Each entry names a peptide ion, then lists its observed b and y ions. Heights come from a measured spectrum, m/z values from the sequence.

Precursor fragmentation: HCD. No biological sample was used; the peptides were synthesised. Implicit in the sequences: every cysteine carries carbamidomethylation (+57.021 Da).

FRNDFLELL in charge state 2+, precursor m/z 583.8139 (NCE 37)
132.102 , 180 = y1
245.186 , 240 = y2
304.177 , 40 = b2
533.247 , 440 = b4
680.315 , 420 = b5
793.399 , 400 = b6
922.442 , 999 = b7
1035.526 , 70 = b8

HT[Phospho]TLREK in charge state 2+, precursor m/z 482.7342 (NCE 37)
147.113 , 470 = y1
276.155 , 170 = y2
319.080 , 180 = b2
345.160 , 70 = b5^2
432.257 , 80 = y3
545.341 , 200 = y4
646.388 , 999 = y5

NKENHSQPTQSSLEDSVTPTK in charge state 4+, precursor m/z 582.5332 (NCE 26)
147.113 , 60 = y1
248.160 , 30 = y2
345.213 , 150 = y3
388.851 , 20 = b10^3
417.862 , 20 = b11^3
419.694 , 20 = b7^2
438.719 , 20 = y8^2
446.261 , 190 = y4
495.261 , 10 = y9^2
518.744 , 60 = b9^2
545.329 , 60 = y5
582.293 , 999 = y11^2
582.773 , 390 = b10^2
626.289 , 110 = b11^2
632.361 , 130 = y6
661.640 , 30 = b18^3
669.805 , 260 = b12^2
726.347 , 120 = b13^2
747.388 , 300 = y7
790.869 , 50 = b14^2
838.380 , 30 = b7
848.382 , 40 = b15^2
876.431 , 280 = y8
891.898 , 30 = b16^2
978.469 , 20 = y18^2
989.515 , 60 = y9
1036.481 , 10 = b9

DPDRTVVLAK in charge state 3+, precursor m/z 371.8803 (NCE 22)
147.113 , 209 = y1
166.121 , 45 = y3^2
213.087 , 60 = b2
215.655 , 164 = y4^2
218.150 , 328 = y2
242.611 , 30 = b4^2
265.189 , 15 = y5^2
293.135 , 164 = b5^2
331.234 , 626 = y3
342.669 , 134 = b6^2
392.203 , 75 = b7^2
393.763 , 119 = y7^2
430.302 , 969 = y4
448.745 , 30 = b8^2
451.277 , 999 = y8^2
484.215 , 30 = b4
499.803 , 537 = y9^2
529.371 , 75 = y5
585.263 , 283 = b5
684.331 , 209 = b6
783.400 , 75 = b7
896.484 , 15 = b8

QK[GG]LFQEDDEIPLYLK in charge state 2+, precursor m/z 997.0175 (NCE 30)
147.113 , 90 = y1
260.197 , 140 = y2
371.204 , 110 = b2
423.260 , 180 = y3
484.288 , 150 = b3
536.344 , 40 = y4
624.281 , 20 = b9^2
631.356 , 50 = b4
633.397 , 999 = y5
729.349 , 20 = b11^2
746.481 , 80 = y6
759.415 , 10 = b5
875.524 , 50 = y7
932.988 , 10 = y14^2
990.551 , 60 = y8
1105.578 , 90 = y9
1234.620 , 130 = y10
1247.554 , 20 = b9
1360.638 , 50 = b10
1362.679 , 90 = y11
1509.747 , 130 = y12
1622.831 , 90 = y13

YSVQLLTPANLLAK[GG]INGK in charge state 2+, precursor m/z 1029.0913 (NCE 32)
204.134 , 60 = y2
251.103 , 80 = b2
318.177 , 110 = y3
350.171 , 50 = b3
431.261 , 70 = y4
478.230 , 230 = b4
591.314 , 180 = b5
673.399 , 220 = y5
704.398 , 60 = b6
744.436 , 210 = y6
857.520 , 110 = y7
970.604 , 80 = y8
1084.647 , 70 = y9
1155.684 , 50 = y10
1252.737 , 999 = y11
1353.785 , 589 = y12
1466.869 , 290 = y13
1579.953 , 110 = y14

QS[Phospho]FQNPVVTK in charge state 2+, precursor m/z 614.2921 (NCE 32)
147.113 , 420 = y1
248.160 , 829 = y2
296.064 , 60 = b2
347.229 , 539 = y3
393.229 , 40 = y7^2
446.297 , 80 = y4
543.350 , 999 = y5
657.393 , 569 = y6
685.234 , 90 = b5
785.452 , 200 = y7
932.520 , 110 = y8

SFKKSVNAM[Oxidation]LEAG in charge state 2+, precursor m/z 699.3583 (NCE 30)
147.076 , 130 = y2
235.108 , 260 = b2
276.119 , 170 = y3
389.203 , 170 = y4
491.298 , 120 = b4
505.260 , 519 = b9^2
561.802 , 519 = b10^2
578.330 , 150 = b5
582.308 , 150 = y11^2
626.324 , 999 = b11^2
661.842 , 460 = b12^2
677.398 , 150 = b6
791.441 , 140 = b7
862.478 , 360 = b8
1009.514 , 410 = b9
1035.514 , 120 = y10
1122.598 , 260 = b10